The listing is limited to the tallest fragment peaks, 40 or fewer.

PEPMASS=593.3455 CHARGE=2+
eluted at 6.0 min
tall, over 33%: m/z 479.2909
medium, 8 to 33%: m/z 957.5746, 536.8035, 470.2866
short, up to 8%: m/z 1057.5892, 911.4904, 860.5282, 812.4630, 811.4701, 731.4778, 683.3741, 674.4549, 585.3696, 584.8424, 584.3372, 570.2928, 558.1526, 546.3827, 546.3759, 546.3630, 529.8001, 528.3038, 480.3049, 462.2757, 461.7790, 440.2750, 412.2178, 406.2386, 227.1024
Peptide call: LDPEGKGTIKK
Posterior probability: 99%
Competing matches: nothing close
Calculated monoisotopic mass: 1184.6765 Da | Error: -0.0 ppm | Matched intensity: 84% | Bonds covered: 7 of 10 | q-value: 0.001 | Organism: Mus musculus | Measured neutral mass: 1184.676 Da | Stretches of unproven order: G7-I9
Peak labels: 546.3630 -> y5; 674.4549 -> y6; 731.4778 -> y7; 860.5282 -> y8; 957.5746 -> y9; 479.2909 -> y9^2; 536.8035 -> y10^2; 911.4904 -> b9; 470.2866 -> y9-H2O^2; 584.3372 -> parent-H2O^2; 227.1024 -> PE internal; 412.2178 -> PEGK internal; 570.2928 -> PEGKGT internal

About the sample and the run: Taxonomy: Mus musculus. Conditions of this sample: material: muscle; extract: endogenous peptide extract. A protease was not used on the sample before the peptides were measured. The spectra were recorded on timsTOF HT.